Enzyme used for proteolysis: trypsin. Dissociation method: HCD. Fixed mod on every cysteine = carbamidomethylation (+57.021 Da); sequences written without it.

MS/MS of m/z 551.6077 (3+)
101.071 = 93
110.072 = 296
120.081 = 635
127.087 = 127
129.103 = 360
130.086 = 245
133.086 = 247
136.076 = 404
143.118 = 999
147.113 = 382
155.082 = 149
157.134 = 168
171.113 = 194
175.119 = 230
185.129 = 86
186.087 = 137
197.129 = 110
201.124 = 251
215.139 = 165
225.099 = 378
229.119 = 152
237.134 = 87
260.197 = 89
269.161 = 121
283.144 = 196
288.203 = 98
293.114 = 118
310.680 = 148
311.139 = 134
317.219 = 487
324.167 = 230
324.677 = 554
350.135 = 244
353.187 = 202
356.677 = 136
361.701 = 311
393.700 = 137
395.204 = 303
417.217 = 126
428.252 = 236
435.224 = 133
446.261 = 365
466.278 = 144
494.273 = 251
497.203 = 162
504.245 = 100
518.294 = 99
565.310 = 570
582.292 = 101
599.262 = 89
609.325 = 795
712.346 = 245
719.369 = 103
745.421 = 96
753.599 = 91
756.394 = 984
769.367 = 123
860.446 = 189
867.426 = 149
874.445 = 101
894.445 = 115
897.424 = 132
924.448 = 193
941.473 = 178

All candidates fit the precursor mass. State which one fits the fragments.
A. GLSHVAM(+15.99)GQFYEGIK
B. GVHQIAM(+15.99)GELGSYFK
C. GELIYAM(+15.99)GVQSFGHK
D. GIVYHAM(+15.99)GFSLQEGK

A = GLSHVAM(+15.99)GQFYEGIK. In terms of matched b and y ions, the counts are 15 for A, 1 for B, 1 for C and 2 for D.

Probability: 99%
Peak identities:
imm Q	101.07
imm H	110.07
imm F	120.08
y1-H2O	129.10
y1-NH3	130.09
imm Y	136.08
a2	143.12
y1	147.11
b2	171.11
internal GQ	186.09
internal LS	201.12
internal SH	225.10
internal HV	237.13
y2	260.20
internal FY-CO	283.14
internal YE	293.11
internal FY	311.14
y3	317.22
internal SHV	324.17
internal YEG	350.14
b7++	356.68
b4	395.20
y4-H2O	428.25
y4	446.26
a5	466.28
b5	494.27
internal FYEG	497.20
b6	565.31
y5	609.33
b7	712.35
y6	756.39
b8	769.37
y7-NH3	867.43
b9	897.42
y8-NH3	924.45
y8	941.47